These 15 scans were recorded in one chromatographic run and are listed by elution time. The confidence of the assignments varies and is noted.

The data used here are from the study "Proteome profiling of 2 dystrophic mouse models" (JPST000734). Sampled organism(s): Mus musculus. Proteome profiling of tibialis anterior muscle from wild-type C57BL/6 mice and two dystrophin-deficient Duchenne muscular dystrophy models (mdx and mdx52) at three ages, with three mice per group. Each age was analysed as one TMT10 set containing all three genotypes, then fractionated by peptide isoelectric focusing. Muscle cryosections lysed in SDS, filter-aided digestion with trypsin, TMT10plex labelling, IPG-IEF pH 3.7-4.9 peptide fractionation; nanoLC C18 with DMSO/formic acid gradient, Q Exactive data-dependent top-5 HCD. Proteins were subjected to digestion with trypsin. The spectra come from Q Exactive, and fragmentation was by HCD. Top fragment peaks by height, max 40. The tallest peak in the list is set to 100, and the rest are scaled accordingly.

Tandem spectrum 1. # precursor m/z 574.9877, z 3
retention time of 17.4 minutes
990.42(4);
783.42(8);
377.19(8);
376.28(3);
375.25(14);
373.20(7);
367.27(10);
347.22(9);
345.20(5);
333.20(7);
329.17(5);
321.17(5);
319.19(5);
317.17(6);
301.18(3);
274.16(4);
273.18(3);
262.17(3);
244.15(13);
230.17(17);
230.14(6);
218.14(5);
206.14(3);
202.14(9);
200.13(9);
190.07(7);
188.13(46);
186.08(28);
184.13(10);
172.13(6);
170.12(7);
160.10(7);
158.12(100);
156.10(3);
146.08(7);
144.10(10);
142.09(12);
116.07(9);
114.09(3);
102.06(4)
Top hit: (tmt)-N(deam)GSEEQDK(tmt)K(tmt) (prob. 30%) / something unlisted (prob. 70%)
Matched peaks: {"y1": 376.28, "y2^2": 367.27, "b1": 345.20, "b7": 990.42, "E immonium": 102.06, "tag ion": 230.17}

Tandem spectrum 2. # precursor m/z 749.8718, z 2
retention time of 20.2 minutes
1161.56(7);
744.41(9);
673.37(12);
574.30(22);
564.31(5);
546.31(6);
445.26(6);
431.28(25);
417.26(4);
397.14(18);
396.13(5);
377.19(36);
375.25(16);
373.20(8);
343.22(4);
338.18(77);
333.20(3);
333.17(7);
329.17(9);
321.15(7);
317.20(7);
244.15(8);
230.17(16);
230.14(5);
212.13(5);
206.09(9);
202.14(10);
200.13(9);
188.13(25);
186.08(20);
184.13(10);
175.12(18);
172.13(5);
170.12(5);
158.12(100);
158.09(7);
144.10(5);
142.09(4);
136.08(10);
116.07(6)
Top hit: (tmt)-SQEVATNSN(deam)YR (prob. 98%)
Matched peaks: {"y1": 175.12, "y2": 338.18, "b1": 317.20, "b2": 445.26, "b3": 574.30, "b4": 673.37, "b5": 744.41, "b9": 1161.56, "y1-NH3": 158.09, "y2-NH3": 321.15, "a2": 417.26, "a3": 546.31, "Y immonium": 136.08, "tag ion": 230.17}

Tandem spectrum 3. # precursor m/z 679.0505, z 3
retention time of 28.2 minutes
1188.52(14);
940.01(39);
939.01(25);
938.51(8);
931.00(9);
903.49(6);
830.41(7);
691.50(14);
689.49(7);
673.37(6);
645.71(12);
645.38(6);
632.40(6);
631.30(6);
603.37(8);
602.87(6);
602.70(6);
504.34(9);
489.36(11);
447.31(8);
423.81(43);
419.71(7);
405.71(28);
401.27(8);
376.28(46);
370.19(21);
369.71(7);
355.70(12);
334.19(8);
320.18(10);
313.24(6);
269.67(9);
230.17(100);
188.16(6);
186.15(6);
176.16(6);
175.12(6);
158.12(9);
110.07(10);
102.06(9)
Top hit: (tmt)-EENK(succ)GGEDK(tmt)LK(tmt) isolated at M+1 (prob. 40%) / something unlisted (prob. 60%)
Matched peaks: {"y1": 376.28, "y2": 489.36, "y3^2": 423.81, "y7^2": 602.87, "b4": 830.41, "b8": 1188.52, "E immonium": 102.06, "tag ion": 230.17, "y7^2 13C": 603.37}

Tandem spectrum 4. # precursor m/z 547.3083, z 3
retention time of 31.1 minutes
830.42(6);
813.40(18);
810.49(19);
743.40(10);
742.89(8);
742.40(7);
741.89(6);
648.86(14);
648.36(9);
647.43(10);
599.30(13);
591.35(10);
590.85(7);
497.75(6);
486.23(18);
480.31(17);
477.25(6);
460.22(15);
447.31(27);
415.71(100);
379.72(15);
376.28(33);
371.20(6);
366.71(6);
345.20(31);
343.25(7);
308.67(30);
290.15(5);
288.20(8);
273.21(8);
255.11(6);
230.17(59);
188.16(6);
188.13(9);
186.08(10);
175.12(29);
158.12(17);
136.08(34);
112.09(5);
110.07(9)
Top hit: (tmt)-DDRVDYVTAK(tmt) (prob. 99%)
Matched peaks: {"y1": 376.28, "y2": 447.31, "y4": 647.43, "y5": 810.49, "y8^2": 590.85, "y9^2": 648.36, "b1": 345.20, "b2": 460.22, "b3^2": 308.67, "b5": 830.42, "b5^2": 415.71, "b3-NH3": 599.30, "b5-NH3": 813.40, "int(DRV)": 371.20, "int(DRVD)": 486.23, "R-NH3 immonium": 112.09, "Y immonium": 136.08, "tag ion": 230.17, "y8^2 13C": 591.35, "y9^2 13C": 648.86}

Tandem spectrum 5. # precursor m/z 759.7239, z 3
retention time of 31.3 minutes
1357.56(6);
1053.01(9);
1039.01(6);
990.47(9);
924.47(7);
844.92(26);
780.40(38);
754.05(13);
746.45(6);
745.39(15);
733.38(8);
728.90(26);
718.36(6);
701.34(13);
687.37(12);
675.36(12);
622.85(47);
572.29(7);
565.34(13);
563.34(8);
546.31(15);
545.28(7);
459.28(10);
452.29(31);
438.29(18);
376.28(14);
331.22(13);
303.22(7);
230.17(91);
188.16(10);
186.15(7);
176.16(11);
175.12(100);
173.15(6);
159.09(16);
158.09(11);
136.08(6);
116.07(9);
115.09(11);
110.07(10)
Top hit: (tmt)-TQSK(tmt)PEDEADEWAR(cit)R (prob. 90%)
Matched peaks: {"y1": 175.12, "y5": 718.36, "b1": 331.22, "b2": 459.28, "b3": 546.31, "b4^2": 452.29, "b6^2": 565.34, "b7^2": 622.85, "b8^2": 687.37, "b10^2": 780.40, "b11^2": 844.92, "y1-NH3": 158.09, "y4-NH3": 572.29, "y5-NH3": 701.34, "y11-NH3": 1357.56, "a1": 303.22, "precursor-NH3^3": 754.05, "W immonium": 159.09, "tag ion": 230.17}

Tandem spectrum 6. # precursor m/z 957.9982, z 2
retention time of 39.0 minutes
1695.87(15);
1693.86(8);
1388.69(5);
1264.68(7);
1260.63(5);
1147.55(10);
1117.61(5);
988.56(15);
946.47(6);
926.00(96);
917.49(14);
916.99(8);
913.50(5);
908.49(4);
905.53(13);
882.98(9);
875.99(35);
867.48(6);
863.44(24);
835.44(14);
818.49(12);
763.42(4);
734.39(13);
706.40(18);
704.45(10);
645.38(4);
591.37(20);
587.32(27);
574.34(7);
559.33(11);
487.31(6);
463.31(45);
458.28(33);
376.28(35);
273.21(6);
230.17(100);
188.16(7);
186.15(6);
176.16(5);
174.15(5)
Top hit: (tmt)-K(succ)EFEM(ox)SNLQSK(tmt) (prob. 90%)
Matched peaks: {"y1": 376.28, "y2": 463.31, "y3": 591.37, "y4": 704.45, "y5": 818.49, "y6": 905.53, "b1": 458.28, "b2": 587.32, "b3": 734.39, "b4": 863.44, "y3-NH3": 574.34, "y7-CH4SO": 988.56, "y8-CH4SO": 1117.61, "y9-CH4SO": 1264.68, "b5-CH4SO": 946.47, "b7-CH4SO": 1147.55, "b8-CH4SO": 1260.63, "b9-CH4SO": 1388.69, "a2": 559.33, "a3": 706.40, "a4": 835.44, "precursor-CH4SO^2": 926.00, "tag ion": 230.17}

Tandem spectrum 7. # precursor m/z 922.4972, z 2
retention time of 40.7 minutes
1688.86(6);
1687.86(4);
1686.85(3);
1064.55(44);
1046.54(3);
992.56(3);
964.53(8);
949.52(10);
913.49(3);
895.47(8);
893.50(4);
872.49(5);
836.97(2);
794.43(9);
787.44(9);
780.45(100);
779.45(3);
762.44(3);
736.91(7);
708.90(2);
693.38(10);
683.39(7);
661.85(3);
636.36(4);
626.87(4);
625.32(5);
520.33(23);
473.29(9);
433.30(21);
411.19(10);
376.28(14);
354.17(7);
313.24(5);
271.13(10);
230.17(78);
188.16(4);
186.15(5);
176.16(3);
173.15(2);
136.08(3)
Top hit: (tmt)-AVTGYK(succ)DPYSGK(tmt) (prob. 80%) / something unlisted (prob. 20%)
Matched peaks: {"y1": 376.28, "y2": 433.30, "y3": 520.33, "y4": 683.39, "y5": 780.45, "y6": 895.47, "b6": 949.52, "b7": 1064.55, "y5-H2O": 762.44, "b7-H2O": 1046.54, "precursor-H2O^2": 913.49, "Y immonium": 136.08, "tag ion": 230.17}

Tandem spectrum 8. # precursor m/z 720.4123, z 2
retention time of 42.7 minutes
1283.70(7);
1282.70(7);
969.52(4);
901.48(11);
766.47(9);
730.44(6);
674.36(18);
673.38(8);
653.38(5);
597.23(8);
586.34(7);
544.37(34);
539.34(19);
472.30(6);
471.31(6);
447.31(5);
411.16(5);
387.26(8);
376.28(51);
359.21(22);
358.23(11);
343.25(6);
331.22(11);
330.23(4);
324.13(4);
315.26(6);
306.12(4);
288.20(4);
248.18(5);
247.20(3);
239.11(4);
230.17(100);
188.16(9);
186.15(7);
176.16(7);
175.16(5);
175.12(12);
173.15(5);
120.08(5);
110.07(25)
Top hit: (tmt)-Q(deam)LSDLNYK(tmt) (prob. 90%)
Matched peaks: {"y1": 376.28, "y2": 539.34, "y3": 653.38, "y4": 766.47, "b1": 359.21, "b2": 472.30, "b4": 674.36, "b6": 901.48, "a1": 331.22, "tag ion": 230.17}

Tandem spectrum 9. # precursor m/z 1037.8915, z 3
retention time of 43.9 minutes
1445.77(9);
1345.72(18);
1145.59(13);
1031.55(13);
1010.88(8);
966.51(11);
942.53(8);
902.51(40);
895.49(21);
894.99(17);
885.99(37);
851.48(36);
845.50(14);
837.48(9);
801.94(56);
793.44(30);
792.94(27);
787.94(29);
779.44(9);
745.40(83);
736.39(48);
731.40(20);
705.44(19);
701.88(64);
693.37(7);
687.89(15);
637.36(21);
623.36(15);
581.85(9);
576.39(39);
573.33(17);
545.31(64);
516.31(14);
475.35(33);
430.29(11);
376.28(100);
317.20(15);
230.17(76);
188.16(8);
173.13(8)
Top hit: (tmt)-SLDK(tmt)ENQESLVSLNEGGM(ox)ETVK(tmt) isolated at M+1 (prob. 99%)
Matched peaks: {"y1": 376.28, "y2": 475.35, "y3": 576.39, "y4": 705.44, "y7": 966.51, "b1": 317.20, "b2": 430.29, "b3": 545.31, "b5^2": 516.31, "b6^2": 573.33, "b7^2": 637.36, "b8^2": 701.88, "b9^2": 745.40, "b10^2": 801.94, "b11^2": 851.48, "b12^2": 894.99, "y6-CH4SO": 845.50, "y7-CH4SO": 902.51, "y11-CH4SO": 1345.72, "b8-NH3^2": 693.37, "b9-H2O^2": 736.39, "b10-H2O^2": 792.94, "b10-NH3^2": 793.44, "b12-H2O^2": 885.99, "b13-H2O^2": 942.53, "precursor-H2O^3": 1031.55, "tag ion": 230.17, "b12^2 13C": 895.49}

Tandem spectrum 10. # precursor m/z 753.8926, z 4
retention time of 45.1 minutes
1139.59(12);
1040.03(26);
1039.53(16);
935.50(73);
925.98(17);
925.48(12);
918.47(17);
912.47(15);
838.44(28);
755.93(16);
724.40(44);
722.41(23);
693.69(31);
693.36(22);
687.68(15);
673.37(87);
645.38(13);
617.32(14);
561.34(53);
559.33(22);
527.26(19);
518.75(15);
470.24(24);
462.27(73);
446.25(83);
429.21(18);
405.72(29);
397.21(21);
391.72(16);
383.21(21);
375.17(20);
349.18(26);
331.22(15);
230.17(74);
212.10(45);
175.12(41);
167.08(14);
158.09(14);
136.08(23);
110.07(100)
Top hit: (tmt)-TDLNHENLK(tmt)GGD(-h2o)DLDPNYVLSSR (prob. 40%) / (tmt)-TDLNHENLK(tmt)GGDD(-h2o)LDPNYVLSSR (prob. 40%) / something unlisted (prob. 20%)
Positional isomers that this scan does not fully resolve.
Matched peaks (top candidate): {"y1": 175.12, "y3": 349.18, "y4": 462.27, "y5": 561.34, "y6": 724.40, "y7": 838.44, "y8": 935.50, "b1": 331.22, "b2": 446.25, "b3": 559.33, "b4": 673.37, "b5^2": 405.72, "b6^2": 470.24, "b7^2": 527.26, "b13^2": 925.48, "b13^3": 617.32, "b15^2": 1039.53, "b15^3": 693.36, "y1-NH3": 158.09, "y8-NH3": 918.47, "b5-NH3^2": 397.21, "b7-NH3^2": 518.75, "a4": 645.38, "int(PN)": 212.10, "int(PNY)": 375.17, "H immonium": 110.07, "Y immonium": 136.08, "tag ion": 230.17, "b15^3 13C": 693.69, "b13^2 13C": 925.98, "b15^2 13C": 1040.03}

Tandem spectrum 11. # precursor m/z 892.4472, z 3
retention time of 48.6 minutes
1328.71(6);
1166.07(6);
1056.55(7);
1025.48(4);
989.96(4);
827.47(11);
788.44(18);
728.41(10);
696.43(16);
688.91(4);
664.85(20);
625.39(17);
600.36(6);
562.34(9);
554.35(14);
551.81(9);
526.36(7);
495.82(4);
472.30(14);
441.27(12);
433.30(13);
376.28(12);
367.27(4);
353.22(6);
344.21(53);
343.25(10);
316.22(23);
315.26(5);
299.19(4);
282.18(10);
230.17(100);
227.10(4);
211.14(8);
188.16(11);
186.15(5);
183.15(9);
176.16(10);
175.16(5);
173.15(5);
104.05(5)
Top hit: (tmt)-NPLAAMMEEEPESARPEEGK(tmt) isolated at M+2 (prob. 99%)
Matched peaks: {"y1": 376.28, "y2": 433.30, "y3": 562.34, "y5": 788.44, "y8^2": 551.81, "y10": 1328.71, "y10^2": 664.85, "b1": 344.21, "b2": 441.27, "b3": 554.35, "b4": 625.39, "b5": 696.43, "b6": 827.47, "a1": 316.22, "a3": 526.36, "int(PL-CO)": 183.15, "int(PL)": 211.14, "int(EP)": 227.10, "int(PLA)": 282.18, "int(PLAA)": 353.22, "M immonium": 104.05, "tag ion": 230.17}

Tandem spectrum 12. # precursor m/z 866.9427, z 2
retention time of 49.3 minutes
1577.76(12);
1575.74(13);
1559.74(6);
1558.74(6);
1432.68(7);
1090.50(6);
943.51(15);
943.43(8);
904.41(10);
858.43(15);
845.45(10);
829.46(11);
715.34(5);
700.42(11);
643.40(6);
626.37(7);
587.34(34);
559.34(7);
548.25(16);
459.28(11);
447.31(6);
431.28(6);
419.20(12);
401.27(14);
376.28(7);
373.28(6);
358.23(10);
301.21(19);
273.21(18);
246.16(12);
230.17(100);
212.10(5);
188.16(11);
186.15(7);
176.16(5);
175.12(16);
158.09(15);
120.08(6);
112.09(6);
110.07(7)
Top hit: (tmt)-AGTQIENIEED(-h2o)FR (prob. 85%) / something unlisted (prob. 15%)
Matched peaks: {"y1": 175.12, "y3": 419.20, "y4": 548.25, "y7": 904.41, "y12": 1432.68, "b1": 301.21, "b2": 358.23, "b3": 459.28, "b4": 587.34, "b5": 700.42, "b6": 829.46, "b7": 943.51, "y1-NH3": 158.09, "a1": 273.21, "a3": 431.28, "a4": 559.34, "precursor-NH3^2": 858.43, "R-NH3 immonium": 112.09, "F immonium": 120.08, "tag ion": 230.17}

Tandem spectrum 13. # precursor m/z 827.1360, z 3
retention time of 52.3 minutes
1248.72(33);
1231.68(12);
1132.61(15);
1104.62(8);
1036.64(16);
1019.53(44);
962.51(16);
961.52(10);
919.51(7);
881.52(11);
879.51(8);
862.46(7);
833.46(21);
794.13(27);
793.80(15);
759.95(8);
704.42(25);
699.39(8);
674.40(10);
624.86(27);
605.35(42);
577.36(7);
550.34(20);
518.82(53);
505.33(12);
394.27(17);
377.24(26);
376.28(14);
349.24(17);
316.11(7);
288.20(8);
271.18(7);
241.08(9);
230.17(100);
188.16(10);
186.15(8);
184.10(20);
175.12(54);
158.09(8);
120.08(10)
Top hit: (tmt)-FK(succ)VEEGIVPDK(tmt)EYVLR (prob. 90%)
Matched peaks: {"y1": 175.12, "y2": 288.20, "y4": 550.34, "y6": 1036.64, "y6^2": 518.82, "y8": 1248.72, "y8^2": 624.86, "y9^2": 674.40, "b1": 377.24, "b2": 605.35, "b3": 704.42, "b4": 833.46, "b5": 962.51, "b6": 1019.53, "b7": 1132.61, "b8": 1231.68, "y1-NH3": 158.09, "y2-NH3": 271.18, "a1": 349.24, "a2": 577.36, "a7": 1104.62, "int(EEG)": 316.11, "int(PDK(tmt)E)": 699.39, "int(PDK(tmt)EYV)": 961.52, "F immonium": 120.08, "tag ion": 230.17}

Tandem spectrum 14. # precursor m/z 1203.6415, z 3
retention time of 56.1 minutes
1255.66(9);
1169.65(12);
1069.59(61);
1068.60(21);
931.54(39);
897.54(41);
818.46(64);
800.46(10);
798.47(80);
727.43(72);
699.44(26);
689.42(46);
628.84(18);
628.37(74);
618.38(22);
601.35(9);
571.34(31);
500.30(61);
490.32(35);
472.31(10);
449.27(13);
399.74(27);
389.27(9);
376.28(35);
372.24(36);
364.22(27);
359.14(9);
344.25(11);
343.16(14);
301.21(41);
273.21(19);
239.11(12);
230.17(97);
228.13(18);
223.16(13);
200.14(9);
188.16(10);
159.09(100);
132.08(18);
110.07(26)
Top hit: (tmt)-AAQAGVAVGDWVLNIDGENAGSLTHIEAQNK(tmt) isolated at M+2 (prob. 98%)
Matched peaks: {"y1": 376.28, "y2": 490.32, "y3": 618.38, "y4": 689.42, "y5": 818.46, "y6": 931.54, "y7": 1068.60, "y8": 1169.65, "b1": 301.21, "b2": 372.24, "b3": 500.30, "b4": 571.34, "b5": 628.37, "b6": 727.43, "b7": 798.47, "b8": 897.54, "b10": 1069.59, "b11": 1255.66, "y3-NH3": 601.35, "a1": 273.21, "a2": 344.25, "a3": 472.31, "a6": 699.44, "int(LN-CO)": 200.14, "int(LN)": 228.13, "int(TH)": 239.11, "int(NID)": 343.16, "int(GDW)": 359.14, "H immonium": 110.07, "W immonium": 159.09, "tag ion": 230.17}

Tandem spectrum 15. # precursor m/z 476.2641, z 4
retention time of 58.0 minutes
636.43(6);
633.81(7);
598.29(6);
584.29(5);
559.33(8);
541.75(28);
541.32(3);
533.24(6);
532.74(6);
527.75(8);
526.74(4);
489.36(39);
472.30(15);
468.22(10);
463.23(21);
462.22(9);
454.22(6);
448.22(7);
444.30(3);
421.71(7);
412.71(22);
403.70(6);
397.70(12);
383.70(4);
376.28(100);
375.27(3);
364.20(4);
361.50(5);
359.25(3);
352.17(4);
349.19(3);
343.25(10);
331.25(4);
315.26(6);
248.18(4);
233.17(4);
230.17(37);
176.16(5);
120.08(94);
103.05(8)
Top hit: (tmt)-IESLNEEIAFLK(tmt), carrying a calcium ion in place of two protons (+37.947 Da) at an undetermined site (prob. 90%)
Matched peaks: {"y1": 376.28, "y2": 489.36, "y3": 636.43, "b1": 343.25, "b2": 472.30, "b3": 559.33, "y1-NH3": 359.25, "b3-H2O": 541.32, "a1": 315.26, "a2": 444.30, "F immonium": 120.08, "tag ion": 230.17}